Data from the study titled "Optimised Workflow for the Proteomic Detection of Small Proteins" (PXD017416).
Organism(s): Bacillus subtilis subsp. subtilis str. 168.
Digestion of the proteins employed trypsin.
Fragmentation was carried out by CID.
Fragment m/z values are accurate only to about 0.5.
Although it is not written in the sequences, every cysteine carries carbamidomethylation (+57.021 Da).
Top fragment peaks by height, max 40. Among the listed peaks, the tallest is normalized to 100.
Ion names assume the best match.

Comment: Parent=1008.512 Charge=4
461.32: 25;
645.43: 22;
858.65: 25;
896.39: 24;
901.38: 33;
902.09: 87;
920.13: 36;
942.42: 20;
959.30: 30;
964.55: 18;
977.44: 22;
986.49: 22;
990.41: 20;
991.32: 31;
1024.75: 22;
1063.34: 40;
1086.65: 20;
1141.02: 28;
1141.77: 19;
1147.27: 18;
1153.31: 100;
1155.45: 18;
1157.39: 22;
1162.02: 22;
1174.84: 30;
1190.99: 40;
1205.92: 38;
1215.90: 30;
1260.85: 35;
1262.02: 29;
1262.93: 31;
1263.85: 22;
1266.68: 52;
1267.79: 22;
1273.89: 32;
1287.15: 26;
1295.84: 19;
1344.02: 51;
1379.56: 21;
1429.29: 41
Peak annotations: 461.32 (y(4)), 645.43 (y(6) +AL), 1174.84 (y(11)), 896.39 (b(11)), 1266.68 (b(14) +VNR(cit)), 1063.34 (b(21)^2), 1141.77 (b(23)^2 +GV), 1205.92 (b(24)^2 +E), 1344.02 (b(26)^2 +YI), 1379.56 (b(27)^2 +A), 1429.29 (b(28)^2 +V), 942.42 (y(9)-NH3), 977.44 (b(12)-H2O), 1273.89 (y(12) or y(37)^3), 1267.79 (b(14) 13C)
Assignment: VIGVGGGGNNAVNR(cit)M(ox)IENEVQGVEYIAVNTDAQALNLSK (0.40); else VIGVGGGGNNAVNRM(ox)IENEVQGVEYIAVNTDAQALNLSK picked at isotope +1 (0.15); else VIGVGGGGNNAVNRM(ox)IEN(deam)EVQGVEYIAVNTDAQALNLSK (0.10); else VIGVGGGGNNAVN(deam)RM(ox)IENEVQGVEYIAVNTDAQALNLSK (0.10)